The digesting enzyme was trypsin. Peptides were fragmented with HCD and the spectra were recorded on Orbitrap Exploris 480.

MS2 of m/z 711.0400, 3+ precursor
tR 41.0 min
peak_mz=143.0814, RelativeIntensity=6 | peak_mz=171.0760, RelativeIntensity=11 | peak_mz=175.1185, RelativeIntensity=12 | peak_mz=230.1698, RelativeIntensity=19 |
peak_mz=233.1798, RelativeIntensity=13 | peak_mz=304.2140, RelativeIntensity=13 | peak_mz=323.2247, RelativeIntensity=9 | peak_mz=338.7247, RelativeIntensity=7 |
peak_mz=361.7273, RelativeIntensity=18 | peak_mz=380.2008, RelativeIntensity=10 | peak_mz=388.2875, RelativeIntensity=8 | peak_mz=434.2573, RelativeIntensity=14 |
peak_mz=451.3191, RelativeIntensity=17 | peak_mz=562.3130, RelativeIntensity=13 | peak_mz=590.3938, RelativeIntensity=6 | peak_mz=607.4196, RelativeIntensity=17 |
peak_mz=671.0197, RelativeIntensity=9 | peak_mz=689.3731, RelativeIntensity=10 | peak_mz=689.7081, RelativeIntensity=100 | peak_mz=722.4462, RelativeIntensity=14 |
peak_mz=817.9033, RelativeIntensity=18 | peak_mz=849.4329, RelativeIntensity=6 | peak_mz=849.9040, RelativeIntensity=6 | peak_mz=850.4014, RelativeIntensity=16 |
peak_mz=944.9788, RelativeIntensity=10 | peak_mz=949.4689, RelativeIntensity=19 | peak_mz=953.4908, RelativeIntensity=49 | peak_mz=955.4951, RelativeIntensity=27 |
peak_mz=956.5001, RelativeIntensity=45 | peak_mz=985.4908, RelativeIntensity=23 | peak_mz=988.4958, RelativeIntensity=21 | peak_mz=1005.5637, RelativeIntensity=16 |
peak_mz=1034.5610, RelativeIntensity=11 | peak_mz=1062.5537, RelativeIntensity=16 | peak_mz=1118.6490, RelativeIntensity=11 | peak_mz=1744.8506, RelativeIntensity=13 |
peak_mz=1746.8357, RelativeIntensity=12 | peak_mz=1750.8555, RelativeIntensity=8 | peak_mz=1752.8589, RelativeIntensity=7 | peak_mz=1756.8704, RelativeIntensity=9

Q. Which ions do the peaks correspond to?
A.
689.7081 precursor-CH4SO+++
949.4689 b5
361.7273 y3++
607.4196 y2
451.3191 y1
1062.5537 b6
850.4014 b4
1005.5637 y6-CH4SO
722.4462 y3
434.2573 b1
304.2140 y2++
562.3130 b2
1118.6490 y7-CH4SO
1034.5610 a6
590.3938 y2-NH3
849.4329 y11++

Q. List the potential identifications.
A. [+304.2071]-EQQC[+57.0215]VIM[+15.9949]AEN[+0.9840]RK[+304.2071] [confident]

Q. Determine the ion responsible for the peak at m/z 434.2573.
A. Peak m/z 434.2573 -> b1: the first residue (E), charge 1+.

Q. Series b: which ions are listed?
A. b1, b2, b4, b5 and b6.

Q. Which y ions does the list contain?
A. y1, y2, y3 and y11.

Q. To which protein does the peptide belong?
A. Plasminogen (PLG, P00747), residues 70 to 81 (not unique: other genes encoding it, 1).